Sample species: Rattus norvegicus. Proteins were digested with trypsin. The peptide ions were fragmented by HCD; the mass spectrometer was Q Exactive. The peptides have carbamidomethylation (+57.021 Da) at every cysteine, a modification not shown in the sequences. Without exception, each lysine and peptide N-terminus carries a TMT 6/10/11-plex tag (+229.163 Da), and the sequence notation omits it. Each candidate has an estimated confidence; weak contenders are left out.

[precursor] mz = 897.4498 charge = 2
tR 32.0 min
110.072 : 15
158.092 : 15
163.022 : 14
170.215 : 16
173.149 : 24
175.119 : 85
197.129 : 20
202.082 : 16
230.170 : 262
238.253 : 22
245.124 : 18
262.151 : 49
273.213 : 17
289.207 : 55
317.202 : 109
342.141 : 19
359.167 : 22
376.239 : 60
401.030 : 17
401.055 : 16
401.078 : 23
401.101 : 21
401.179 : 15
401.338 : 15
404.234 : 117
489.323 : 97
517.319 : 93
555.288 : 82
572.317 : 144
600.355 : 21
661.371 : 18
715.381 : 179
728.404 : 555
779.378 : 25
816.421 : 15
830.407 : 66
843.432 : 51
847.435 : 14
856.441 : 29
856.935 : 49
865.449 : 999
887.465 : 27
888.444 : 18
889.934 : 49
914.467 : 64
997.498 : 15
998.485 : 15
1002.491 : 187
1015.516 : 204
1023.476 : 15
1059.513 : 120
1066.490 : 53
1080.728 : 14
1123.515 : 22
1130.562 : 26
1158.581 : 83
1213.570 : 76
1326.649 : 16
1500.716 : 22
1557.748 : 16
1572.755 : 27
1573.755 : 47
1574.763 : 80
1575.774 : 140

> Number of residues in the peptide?
Residue count: 15.

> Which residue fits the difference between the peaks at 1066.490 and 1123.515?
Peak-to-peak difference 57.025; matches glycine (G), residue mass 57.021.

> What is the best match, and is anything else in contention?
SSLM(+15.99)DTADGVPVNSR
P(correct): 99%

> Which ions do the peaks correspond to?
175.119 y1
262.151 y2
572.317 y5
728.404 y7
843.432 y8
914.467 y9
1015.516 y10
317.202 b1
404.234 b2
517.319 b3
779.378 b5
1066.490 b8
1123.515 b9
158.092 y1-NH3
245.124 y2-NH3
359.167 y3-NH3
555.288 y5-NH3
997.498 y10-H2O
998.485 y10-NH3
600.355 b4-CH4SO
715.381 b5-CH4SO
887.465 b7-CH4SO
1002.491 b8-CH4SO
1059.513 b9-CH4SO
1158.581 b10-CH4SO
289.207 a1
376.239 a2
489.323 a3
865.449 precursor-CH4SO^2+
888.444 precursor-H2O^2+
197.129 int(VP)
202.082 int(NS)
230.170 intact tag

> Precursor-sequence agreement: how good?
The error is +1.2 ppm, given a calculated m/z of 897.4487.